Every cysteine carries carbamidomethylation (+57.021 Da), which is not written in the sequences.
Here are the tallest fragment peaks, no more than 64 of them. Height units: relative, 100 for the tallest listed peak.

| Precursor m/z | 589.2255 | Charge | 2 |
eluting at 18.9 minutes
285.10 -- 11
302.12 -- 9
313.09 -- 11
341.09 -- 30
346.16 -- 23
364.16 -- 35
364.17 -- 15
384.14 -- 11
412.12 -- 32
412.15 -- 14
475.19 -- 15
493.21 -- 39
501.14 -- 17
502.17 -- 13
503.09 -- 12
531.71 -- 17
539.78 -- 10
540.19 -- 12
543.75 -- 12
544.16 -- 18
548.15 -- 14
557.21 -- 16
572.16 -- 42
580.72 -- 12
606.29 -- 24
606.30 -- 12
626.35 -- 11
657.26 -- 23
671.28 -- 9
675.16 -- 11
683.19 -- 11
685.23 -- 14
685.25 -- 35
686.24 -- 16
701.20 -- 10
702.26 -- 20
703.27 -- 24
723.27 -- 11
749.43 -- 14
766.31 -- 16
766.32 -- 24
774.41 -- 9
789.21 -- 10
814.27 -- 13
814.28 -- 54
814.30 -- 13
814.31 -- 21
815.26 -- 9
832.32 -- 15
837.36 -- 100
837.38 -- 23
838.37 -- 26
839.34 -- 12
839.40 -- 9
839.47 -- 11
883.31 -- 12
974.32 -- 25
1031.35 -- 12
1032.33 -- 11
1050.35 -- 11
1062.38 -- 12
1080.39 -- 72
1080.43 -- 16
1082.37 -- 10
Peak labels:
  364.16 y(3)
  493.21 y(4)
  606.29 y(5)
  766.32 y(6)
  837.36 y(7)
  1080.39 y(8)
  341.09 b(2)
  412.12 b(3)
  572.16 b(4)
  685.25 b(5)
  814.28 b(6)
  974.32 b(7)
  1031.35 b(8)
  475.19 y(4)-H2O
  1062.38 y(8)-H2O
  313.09 a(2)
  384.14 a(3)
  544.16 a(4)
  580.72 p-NH3(2+)
First choice: PY[+79.9663]ACLECGK (fairly confident, 90%)
Modified residues: phosphorylation on Y2 | Formula: C46H73N12O18PS2 | Theoretical neutral mass: 1176.4345 Da | Mass error: +1.7 ppm | Bond coverage: 8 of 8 | Observed mass: 1176.436 Da | Stretches of unproven order: none

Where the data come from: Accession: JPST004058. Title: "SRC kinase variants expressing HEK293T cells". This one is from Homo sapiens. The sample: strain: HEK293T; material: cell lysate; extract: TiO2 phosphopeptide enrichment. Proteins were proteolysed with trypsin.